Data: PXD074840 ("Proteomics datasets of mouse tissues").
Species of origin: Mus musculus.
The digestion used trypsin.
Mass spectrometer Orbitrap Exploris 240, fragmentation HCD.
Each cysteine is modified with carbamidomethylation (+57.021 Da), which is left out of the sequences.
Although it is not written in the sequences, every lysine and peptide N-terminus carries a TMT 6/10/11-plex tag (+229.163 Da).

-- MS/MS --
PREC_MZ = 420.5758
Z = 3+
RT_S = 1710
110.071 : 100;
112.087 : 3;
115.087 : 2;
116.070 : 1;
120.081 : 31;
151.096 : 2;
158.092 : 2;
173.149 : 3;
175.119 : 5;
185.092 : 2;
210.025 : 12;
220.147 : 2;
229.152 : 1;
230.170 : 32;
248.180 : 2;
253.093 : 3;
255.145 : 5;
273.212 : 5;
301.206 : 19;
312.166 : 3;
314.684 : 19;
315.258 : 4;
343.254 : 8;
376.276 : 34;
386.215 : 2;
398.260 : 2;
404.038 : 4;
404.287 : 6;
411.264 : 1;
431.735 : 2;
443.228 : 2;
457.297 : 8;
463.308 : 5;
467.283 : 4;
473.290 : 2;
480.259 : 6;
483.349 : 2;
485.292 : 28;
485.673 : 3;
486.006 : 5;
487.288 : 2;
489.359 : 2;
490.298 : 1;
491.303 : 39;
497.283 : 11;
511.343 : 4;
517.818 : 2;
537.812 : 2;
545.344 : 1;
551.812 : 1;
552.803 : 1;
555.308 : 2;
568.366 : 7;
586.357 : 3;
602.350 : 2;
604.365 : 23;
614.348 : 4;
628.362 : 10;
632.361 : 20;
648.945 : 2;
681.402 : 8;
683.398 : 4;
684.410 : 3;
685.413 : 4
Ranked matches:
1. APSFHDK [99%]
Modified residues: only the fixed ones
Mass error: -1.6 ppm
Backbone bonds with an ion: 6 of 6
Peak annotations: 376.28 (y1), 491.30 (y2), 628.36 (y3), 314.68 (y3++), 431.74 (y5++), 480.26 (y6++), 301.21 (b1), 398.26 (b2), 485.29 (b3), 632.36 (b4), 473.29 (y2-H2O), 467.28 (b3-H2O), 614.35 (b4-H2O), 273.21 (a1), 457.30 (a3), 604.37 (a4), 185.09 (PS internal), 253.09 (HD internal), 110.07 (Imm-H), 120.08 (Imm-F), 230.17 (tag ion)